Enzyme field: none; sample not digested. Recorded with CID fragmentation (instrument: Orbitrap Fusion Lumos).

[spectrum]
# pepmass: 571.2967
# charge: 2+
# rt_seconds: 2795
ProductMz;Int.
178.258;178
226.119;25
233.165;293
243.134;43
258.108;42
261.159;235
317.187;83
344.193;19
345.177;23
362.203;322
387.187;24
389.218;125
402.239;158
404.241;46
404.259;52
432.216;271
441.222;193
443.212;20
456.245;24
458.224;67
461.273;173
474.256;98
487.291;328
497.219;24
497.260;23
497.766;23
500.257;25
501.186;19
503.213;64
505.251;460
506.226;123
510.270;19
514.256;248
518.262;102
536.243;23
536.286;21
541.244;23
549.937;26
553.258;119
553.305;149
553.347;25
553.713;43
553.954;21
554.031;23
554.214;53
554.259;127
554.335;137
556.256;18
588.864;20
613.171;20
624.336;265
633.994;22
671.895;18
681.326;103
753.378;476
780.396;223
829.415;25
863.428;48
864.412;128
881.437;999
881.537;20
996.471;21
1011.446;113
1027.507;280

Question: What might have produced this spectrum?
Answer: FLQEYVTNK (99%)

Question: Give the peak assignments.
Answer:
233.165: a2
258.108: int QE
261.159: b2
344.193: y3-H2O
345.177: y3-NH3
362.203: y3
389.218: b3
432.216: y7-H2O++
441.222: y7++
461.273: y4
497.766: y8++
518.262: b4
624.336: y5
681.326: b5
753.378: y6
780.396: b6
863.428: b7-H2O
864.412: b7-NH3
881.437: b7

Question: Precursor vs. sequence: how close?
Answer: The deviation from the calculated m/z of 571.2980 is -2.3 ppm.

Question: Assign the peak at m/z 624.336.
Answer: m/z 624.336: y5, the last 5 residues (YVTNK), charge 1+.